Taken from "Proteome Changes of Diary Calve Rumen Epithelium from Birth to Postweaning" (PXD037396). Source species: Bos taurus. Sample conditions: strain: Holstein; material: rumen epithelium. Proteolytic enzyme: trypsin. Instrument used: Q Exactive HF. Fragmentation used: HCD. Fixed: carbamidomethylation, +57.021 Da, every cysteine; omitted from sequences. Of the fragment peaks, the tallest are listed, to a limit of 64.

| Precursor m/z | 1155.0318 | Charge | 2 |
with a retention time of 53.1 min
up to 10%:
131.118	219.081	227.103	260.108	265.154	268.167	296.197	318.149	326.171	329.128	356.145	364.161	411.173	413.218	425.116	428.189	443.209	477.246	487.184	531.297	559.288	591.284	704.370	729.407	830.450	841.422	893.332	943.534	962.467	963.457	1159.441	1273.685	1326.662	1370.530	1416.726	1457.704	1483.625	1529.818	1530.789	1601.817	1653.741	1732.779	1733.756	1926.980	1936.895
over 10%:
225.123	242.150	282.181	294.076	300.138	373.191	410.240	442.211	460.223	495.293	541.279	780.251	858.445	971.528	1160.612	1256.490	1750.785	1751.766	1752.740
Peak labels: y2 294.076 | y3 425.116 | y6 780.251 | y7 893.332 | y9 1159.441 | y10 1256.490 | y11 1370.530 | y12 1483.625 | y14 1653.741 | y15 1750.785 | y17 1936.895 | b2 242.150 | b3 373.191 | b4 460.223 | b5 559.288 | b13 1416.726 | b14 1529.818 | y15-H2O 1732.779 | y15-NH3 1733.756 | b2-NH3 225.123 | b4-H2O 442.211 | b5-H2O 541.279 | a5 531.297 | internal-MS 219.081 | internal-PE 227.103 | internal-QM 260.108 | internal-PGI 268.167 | internal-MSV-H2O 300.138 | internal-MSV 318.149 | internal-PEE 356.145 | internal-PHE 364.161 | internal-PHEI 477.246 | internal-PEEM 487.184 | internal-PGILN 495.293
Plausible peptides:
#1 LQMSVPGILNPHEIPEEMCD, probability 99%
Mods: only the fixed ones
Bond coverage: 13 of 19
Protein: Exportin-1 (XPO1, E1BE98)
Protein's organism: Bos taurus
Measured neutral mass: 2308.049 Da
Order taken from the database: L1-Q2, G7-I8, H12-E13, P15-E17, C19-D20